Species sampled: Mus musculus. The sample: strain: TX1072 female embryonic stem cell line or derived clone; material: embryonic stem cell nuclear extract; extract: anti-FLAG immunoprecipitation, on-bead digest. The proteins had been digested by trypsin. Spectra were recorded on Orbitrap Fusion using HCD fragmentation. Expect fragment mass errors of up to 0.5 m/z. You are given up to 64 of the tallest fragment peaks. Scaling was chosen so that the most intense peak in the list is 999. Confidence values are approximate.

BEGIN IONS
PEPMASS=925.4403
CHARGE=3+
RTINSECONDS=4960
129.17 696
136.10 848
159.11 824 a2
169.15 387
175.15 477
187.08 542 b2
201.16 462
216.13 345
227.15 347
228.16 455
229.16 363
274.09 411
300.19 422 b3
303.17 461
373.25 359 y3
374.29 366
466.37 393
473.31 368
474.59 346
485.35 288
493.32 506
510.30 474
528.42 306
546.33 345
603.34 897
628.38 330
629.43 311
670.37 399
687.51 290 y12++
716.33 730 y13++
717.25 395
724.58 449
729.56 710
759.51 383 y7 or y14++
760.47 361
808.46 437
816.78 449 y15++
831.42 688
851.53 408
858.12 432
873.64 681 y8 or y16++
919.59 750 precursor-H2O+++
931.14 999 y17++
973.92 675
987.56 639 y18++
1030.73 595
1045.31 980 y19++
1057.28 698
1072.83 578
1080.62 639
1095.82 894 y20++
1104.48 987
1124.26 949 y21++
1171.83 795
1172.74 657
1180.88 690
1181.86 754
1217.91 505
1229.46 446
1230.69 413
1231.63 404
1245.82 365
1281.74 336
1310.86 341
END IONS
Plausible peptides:
1. DALNNGTDIDLDSGEFHSNDVATLLK (0.99)
Calculated monoisotopic mass: 2773.3042 Da; Precursor mass error: -1.9 ppm; Bonds covered: 11 of 25; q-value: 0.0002; Taxon: Mus musculus; Measured neutral mass: 2773.299 Da; Order not shown by the fragments: D1-A2, D10-L11, D12-S13, E15-T23, L24-K26